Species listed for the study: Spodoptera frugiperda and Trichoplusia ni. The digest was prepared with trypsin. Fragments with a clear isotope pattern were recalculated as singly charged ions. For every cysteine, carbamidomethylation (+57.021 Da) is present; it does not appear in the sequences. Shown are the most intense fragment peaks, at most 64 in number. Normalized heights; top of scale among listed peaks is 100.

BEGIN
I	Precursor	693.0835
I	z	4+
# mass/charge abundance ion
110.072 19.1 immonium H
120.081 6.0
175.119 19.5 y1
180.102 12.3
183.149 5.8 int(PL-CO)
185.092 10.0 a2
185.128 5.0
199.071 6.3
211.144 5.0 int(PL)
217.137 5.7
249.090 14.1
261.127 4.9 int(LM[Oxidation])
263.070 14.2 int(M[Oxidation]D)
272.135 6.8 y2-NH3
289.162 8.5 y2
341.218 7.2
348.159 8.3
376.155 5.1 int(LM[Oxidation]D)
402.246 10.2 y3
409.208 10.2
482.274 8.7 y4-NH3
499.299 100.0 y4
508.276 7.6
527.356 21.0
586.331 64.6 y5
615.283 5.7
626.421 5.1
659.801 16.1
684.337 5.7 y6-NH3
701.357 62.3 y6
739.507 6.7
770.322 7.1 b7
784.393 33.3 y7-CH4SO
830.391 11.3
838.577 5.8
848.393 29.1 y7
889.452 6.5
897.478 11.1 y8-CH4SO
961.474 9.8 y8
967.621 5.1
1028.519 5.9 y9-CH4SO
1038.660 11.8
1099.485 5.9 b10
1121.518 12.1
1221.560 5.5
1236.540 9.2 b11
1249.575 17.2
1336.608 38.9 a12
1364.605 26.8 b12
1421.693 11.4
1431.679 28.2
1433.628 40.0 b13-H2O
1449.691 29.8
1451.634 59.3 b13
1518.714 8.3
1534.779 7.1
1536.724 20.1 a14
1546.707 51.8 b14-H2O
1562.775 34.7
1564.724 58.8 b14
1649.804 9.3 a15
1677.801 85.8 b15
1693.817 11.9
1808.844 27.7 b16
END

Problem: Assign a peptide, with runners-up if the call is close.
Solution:
* DPGSCRPDITHQSLLMLM[Oxidation]DSPLNR [secure]